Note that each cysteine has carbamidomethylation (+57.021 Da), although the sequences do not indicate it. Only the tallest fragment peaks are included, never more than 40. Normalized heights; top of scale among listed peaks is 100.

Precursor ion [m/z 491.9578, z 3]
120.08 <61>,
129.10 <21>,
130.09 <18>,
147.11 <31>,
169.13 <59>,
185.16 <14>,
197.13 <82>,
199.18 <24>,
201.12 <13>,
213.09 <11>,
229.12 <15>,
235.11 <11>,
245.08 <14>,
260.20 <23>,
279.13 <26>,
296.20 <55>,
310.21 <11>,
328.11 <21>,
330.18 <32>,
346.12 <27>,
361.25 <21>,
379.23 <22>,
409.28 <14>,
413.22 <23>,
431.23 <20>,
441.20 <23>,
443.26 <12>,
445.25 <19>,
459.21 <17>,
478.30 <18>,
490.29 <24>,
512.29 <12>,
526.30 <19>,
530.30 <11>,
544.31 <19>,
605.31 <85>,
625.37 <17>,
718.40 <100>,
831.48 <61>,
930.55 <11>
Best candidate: FSIPVVLLDETLK, probability 99%
Mods: none; Molecular formula: C70H116N14O20; Theoretical neutral mass: 1472.8490 Da; Mass error: +1.7 ppm; Backbone bonds with an ion: 10 of 12; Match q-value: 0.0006; Observed mass: 1472.852 Da
Peak assignments:
mz,ion
147.11,y1
260.20,y2
361.25,y3
490.29,y4
605.31,y5
718.40,y6
831.48,y7
930.55,y8
235.11,b2
445.25,b4
544.31,b5
129.10,y1-H2O
130.09,y1-NH3
330.18,b3-H2O
526.30,b5-H2O
625.37,b6-H2O
169.13,PV-CO internal
197.13,PV internal
201.12,SI internal
229.12,LD internal
245.08,DE internal
296.20,PVV internal
310.21,IPV internal
328.11,DET-H2O internal
346.12,DET internal
409.28,IPVV internal
459.21,LDET internal
120.08,imm F

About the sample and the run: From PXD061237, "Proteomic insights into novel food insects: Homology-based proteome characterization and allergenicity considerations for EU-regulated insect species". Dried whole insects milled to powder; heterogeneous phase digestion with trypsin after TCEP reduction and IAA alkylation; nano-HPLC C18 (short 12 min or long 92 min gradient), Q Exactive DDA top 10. Proteins were subjected to digestion with trypsin. Data acquired on Q Exactive HF.